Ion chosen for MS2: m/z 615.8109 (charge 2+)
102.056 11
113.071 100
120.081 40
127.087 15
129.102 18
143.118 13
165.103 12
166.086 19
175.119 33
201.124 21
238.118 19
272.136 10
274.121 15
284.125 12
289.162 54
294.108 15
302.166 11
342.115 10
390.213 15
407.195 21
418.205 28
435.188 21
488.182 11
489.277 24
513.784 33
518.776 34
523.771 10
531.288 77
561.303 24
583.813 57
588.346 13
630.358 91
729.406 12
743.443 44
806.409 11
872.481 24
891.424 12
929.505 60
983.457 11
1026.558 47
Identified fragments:
102.056	immonium E
175.119	y1
238.118	b2-CH4SO
272.136	y2-NH3
274.121	a2
284.125	internal PGE
289.162	y2
418.205	y3
488.182	b4
513.784	y9(2+)
531.288	y4
583.813	precursor-CH4SO(2+)
630.358	y5
743.443	y6
872.481	y7
929.505	y8
1026.558	y9
Possible sequences:
  [Carbamidomethyl]-M[Oxidation]PGELVLENR | 90%
Mods: carbamidomethylation on the N-terminus and oxidation on M1; Chemical formula: C51H87N15O18S; Monoisotopic mass: 1229.6074 Da; Precursor error: -0.1 ppm; Explained intensity: 56%; Protein: La-related protein 4 (LARP4, Q71RC2); Species: Homo sapiens; Observed mass: 1229.607 Da

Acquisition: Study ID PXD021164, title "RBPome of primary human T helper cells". The biological material was derived from Homo sapiens. The study maps RNA-binding proteins (the RBPome) of primary T helper cells by UV crosslinking followed by oligo-dT RNA interactome capture and orthogonal organic phase separation. This human RNA interactome capture subset compares UV-crosslinked with non-crosslinked CD4+ T cell blasts cultured under TH0 conditions from separate donors, plus one induced regulatory T cell sample. Sample details: material: CD4+ T helper cells (TH0 culture); treatment: UV crosslinking; extract: oligo-dT RNA interactome capture eluate, RNase treated. Proteins were cut into peptides with trypsin. The spectra come from Q Exactive HF, and fragmentation was by HCD.